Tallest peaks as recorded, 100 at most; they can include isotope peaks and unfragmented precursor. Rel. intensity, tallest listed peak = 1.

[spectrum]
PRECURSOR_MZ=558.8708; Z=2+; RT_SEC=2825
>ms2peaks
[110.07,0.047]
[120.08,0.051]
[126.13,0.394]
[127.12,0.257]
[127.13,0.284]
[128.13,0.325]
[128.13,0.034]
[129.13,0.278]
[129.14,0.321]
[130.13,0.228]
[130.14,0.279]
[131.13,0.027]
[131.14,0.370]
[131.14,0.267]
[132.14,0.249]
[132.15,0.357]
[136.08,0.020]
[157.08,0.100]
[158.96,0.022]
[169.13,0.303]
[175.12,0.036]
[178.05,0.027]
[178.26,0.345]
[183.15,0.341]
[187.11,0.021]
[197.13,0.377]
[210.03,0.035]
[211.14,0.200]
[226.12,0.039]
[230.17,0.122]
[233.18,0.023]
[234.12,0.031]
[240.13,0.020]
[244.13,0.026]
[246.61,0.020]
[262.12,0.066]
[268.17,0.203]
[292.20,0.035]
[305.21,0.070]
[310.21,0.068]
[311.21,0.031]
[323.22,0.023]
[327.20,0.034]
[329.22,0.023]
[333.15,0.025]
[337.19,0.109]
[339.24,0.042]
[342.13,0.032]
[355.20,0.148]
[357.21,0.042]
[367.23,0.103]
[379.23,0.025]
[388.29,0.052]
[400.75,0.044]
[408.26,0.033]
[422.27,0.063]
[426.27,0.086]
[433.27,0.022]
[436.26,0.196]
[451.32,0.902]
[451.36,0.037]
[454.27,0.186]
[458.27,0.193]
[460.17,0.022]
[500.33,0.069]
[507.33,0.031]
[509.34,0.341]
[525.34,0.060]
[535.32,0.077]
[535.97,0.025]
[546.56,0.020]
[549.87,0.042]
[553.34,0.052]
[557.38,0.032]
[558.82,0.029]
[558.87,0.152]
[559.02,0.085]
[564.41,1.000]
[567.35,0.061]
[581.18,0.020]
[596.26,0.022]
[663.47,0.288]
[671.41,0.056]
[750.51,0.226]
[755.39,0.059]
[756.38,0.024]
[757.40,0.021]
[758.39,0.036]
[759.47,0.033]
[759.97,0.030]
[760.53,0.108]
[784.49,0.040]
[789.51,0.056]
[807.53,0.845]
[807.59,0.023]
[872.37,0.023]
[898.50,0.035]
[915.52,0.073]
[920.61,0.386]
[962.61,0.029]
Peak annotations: [(451.32, "y(1) +K(tmtpro)"), (564.41, "y(2) +I"), (663.47, "y(3) +V"), (750.51, "y(4) +S"), (807.53, "y(5) +G"), (920.61, "y(6) +L"), (509.34, "y(7)++ +P"), (197.13, "b(2) +VP"), (310.21, "b(3) +L"), (367.23, "b(4) +G"), (454.27, "b(5) +S"), (553.34, "b(6) +V"), (789.51, "y(5)-H2O"), (500.33, "y(7)-H2O++"), (292.20, "b(3)-H2O"), (436.26, "b(5)-H2O"), (535.32, "b(6)-H2O"), (169.13, "a(2)"), (339.24, "a(4)"), (426.27, "a(5)"), (525.34, "a(6)"), (549.87, "parent-H2O++"), (558.87, "parent++"), (183.15, "int. PL-CO"), (187.11, "int. SV"), (211.14, "int. PL"), (226.12, "int. GSV-H2O"), (244.13, "int. GSV"), (268.17, "int. PLG"), (355.20, "int. PLGS"), (357.21, "int. LGSV"), (567.35, "int. PLGSVI"), (305.21, "intact tag"), (126.13, "reporter"), (127.12, "reporter"), (127.13, "reporter"), (128.13, "reporter"), (128.13, "reporter"), (129.13, "reporter"), (129.14, "reporter"), (130.13, "reporter"), (130.14, "reporter"), (131.13, "reporter"), (131.14, "reporter"), (131.14, "reporter"), (132.14, "reporter"), (132.15, "reporter")]
Likeliest peptide: VPLGSVIK(tmtpro)
Probability correct: 99%
Next best: nothing close
Elemental formula: C46[13C]7H94N10[15N]2O13; Theoretical neutral mass: 1115.7239 Da; Precursor error: +2.8 ppm; Bonds covered: 7 of 7; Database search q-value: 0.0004; From protein: Amine oxidase [flavin-containing] B (Maob, Q8BW75); Protein positions: 289-296; Species: Mus musculus

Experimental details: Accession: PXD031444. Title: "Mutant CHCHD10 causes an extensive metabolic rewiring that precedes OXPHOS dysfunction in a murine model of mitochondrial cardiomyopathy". The sample comes from Mus musculus. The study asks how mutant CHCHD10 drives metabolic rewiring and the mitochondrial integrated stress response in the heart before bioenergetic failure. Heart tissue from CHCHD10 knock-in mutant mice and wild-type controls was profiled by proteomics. Sample details: material: heart. Proteins were digested with trypsin. Fragment spectra were generated by HCD and measured on Orbitrap Fusion Lumos.